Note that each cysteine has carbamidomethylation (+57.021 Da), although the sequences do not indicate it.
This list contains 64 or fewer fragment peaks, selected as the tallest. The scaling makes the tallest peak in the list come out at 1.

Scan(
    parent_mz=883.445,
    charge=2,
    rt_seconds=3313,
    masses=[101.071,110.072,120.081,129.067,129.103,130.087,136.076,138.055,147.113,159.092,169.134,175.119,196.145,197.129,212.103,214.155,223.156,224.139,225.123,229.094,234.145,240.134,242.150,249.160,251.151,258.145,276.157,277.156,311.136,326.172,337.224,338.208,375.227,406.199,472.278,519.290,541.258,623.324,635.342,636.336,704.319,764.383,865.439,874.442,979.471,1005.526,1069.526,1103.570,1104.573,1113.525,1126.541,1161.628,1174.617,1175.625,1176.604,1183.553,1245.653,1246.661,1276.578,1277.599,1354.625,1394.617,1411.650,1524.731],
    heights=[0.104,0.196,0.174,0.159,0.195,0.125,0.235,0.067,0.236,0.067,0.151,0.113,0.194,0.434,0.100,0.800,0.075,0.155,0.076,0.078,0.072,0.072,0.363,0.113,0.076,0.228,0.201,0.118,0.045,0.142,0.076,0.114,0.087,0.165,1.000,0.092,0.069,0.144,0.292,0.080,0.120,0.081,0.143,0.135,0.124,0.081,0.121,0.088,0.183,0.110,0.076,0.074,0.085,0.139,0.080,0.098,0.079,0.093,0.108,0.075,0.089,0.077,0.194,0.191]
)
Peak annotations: {"a1": 101.071, "imm(F)": 120.081, "y1-H2O": 129.103, "y1-NH3": 130.087, "imm(Y)": 136.076, "y1": 147.113, "internal-PV-CO": 169.134, "internal-PV": 197.129, "a2": 214.155, "b2-H2O": 224.139, "b2-NH3": 225.123, "internal-GGN": 229.094, "b2": 242.150, "y2-H2O": 258.145, "y2": 276.157, "internal-PVE": 326.172, "b3-H2O": 337.224, "b3-NH3": 338.208, "y3": 375.227, "y4": 472.278, "b7-NH3": 623.324, "y5": 635.342, "y6": 764.383, "y7": 865.439, "prec-H2O++": 874.442, "y8": 979.471, "b11-H2O": 1113.525, "y9": 1126.541, "y10": 1183.553, "b12-H2O": 1276.578, "y12": 1354.625, "y13-NH3": 1394.617, "y13": 1411.650, "y14": 1524.731}
Match: QILGGNGFNTEYPVEK
Estimated confidence: 99%
Next best: none
Modified residues: none; Theoretical neutral mass: 1764.8683 Da; Cleavages seen: 13 of 15; Species: Homo sapiens

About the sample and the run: The biological material was derived from Homo sapiens. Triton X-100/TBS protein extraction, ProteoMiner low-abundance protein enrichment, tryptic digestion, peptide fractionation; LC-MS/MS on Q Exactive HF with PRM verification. Sample details: material: liver tissue; method: LC-MS/MS, Q Exactive HF. The fragmentation method was HCD.